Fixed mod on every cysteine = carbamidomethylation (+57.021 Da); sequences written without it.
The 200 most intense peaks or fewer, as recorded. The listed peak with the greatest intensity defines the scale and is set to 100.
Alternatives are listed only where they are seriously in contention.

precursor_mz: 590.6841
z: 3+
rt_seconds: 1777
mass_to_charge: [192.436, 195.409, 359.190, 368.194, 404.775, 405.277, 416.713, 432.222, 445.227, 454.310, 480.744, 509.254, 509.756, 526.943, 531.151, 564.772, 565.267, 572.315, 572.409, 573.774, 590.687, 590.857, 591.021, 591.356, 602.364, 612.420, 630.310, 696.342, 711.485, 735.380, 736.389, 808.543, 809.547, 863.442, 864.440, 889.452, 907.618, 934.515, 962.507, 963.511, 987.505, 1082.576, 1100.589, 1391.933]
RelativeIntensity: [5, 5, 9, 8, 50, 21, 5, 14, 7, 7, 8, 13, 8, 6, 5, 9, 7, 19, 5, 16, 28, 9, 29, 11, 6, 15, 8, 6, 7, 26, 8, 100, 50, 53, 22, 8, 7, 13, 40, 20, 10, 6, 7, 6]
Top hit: RVGGTTYQVPVLVKPR (0.90)
Modified residues: none; Molecular formula: C80H136N24O21; Monoisotopic mass: 1769.0312 Da; Precursor error: -0.4 ppm; Explained intensity: 77%; Cleavages seen: 6 of 15; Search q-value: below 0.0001; Measured neutral mass: 1769.030 Da; Order not fixed by the main ion series: R1-T6, L12-R16
Annotated peaks:
808.543 → y(7)
863.442 → b(8)
809.547 → y(7) 13C
404.775 → y(7)++
962.507 → b(9)
591.021 → prec+++ 13C
590.687 → prec+++
735.380 → b(7)
864.440 → b(8) 13C
405.277 → y(7)++ 13C
963.511 → b(9) 13C
572.315 → b(6)
612.420 → y(5)
432.222 → b(8)++
934.515 → a(9)
591.356 → prec+++ 13C2
359.190 → b(7)-H2O++
736.389 → b(7) 13C
368.194 → b(7)++
907.618 → y(8)
711.485 → y(6)
454.310 → y(8)++

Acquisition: Sample origin: Ferrimicrobium acidiphilum DSM 19497. Conditions of this sample: strain: DSM 19497; material: cells. Proteins were cut into peptides with trypsin. Fragmentation: HCD; instrument: Orbitrap Fusion.